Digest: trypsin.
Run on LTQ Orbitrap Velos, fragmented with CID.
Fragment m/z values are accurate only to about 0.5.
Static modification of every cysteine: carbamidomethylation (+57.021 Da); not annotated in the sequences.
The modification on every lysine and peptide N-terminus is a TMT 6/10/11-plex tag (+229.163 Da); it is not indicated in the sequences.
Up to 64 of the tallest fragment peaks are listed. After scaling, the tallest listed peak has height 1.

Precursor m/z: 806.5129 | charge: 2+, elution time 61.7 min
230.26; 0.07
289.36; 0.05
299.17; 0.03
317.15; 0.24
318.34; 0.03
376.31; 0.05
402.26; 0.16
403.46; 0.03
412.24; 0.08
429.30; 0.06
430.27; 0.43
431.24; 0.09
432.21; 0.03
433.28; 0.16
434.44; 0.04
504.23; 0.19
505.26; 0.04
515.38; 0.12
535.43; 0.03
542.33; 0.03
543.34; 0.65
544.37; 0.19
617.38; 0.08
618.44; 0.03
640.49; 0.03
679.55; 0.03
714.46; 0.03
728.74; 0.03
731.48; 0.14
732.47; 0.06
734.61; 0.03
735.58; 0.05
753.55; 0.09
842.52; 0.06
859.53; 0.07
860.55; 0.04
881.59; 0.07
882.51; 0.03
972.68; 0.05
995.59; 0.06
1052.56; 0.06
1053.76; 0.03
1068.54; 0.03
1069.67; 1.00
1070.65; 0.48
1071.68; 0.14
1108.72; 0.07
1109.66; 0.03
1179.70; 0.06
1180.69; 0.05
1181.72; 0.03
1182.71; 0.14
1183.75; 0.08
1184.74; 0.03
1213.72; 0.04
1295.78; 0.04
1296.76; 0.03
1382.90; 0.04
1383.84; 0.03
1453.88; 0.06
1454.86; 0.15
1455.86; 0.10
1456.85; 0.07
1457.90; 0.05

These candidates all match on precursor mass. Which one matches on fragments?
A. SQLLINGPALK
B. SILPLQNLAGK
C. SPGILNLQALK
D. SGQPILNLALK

The answer is B. Ion matches (b and y): 5 for A, 20 for B, 4 for C and 4 for D.

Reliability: 0.99
Fragment ions: b_1 317.15, y_1 376.31, a_2 402.26, b_2-H2O 412.24, b_2 430.27, b_2 13C 431.24, y_2 433.28, y_2 13C 434.44, y_3 504.23, y_3 13C 505.26, a_3 515.38, y_8++ 535.43, b_3 543.34, b_3 13C 544.37, y_4 617.38, y_4 13C 618.44, b_4 640.49, y_5-NH3 714.46, y_5 731.48, y_5 13C 732.47, b_5-H2O 735.58, b_5 753.55, y_6-NH3 842.52, y_6 859.53, y_6 13C 860.55, b_6 881.59, b_6 13C 882.51, y_7 972.68, b_7 995.59, y_8-NH3 1052.56, y_8 1069.67, y_8 13C 1070.65, b_8 1108.72, b_8 13C 1109.66, b_9 1179.70, b_9 13C 1180.69, y_9 1182.71, y_9 13C 1183.75, y_10 1295.78, y_10 13C 1296.76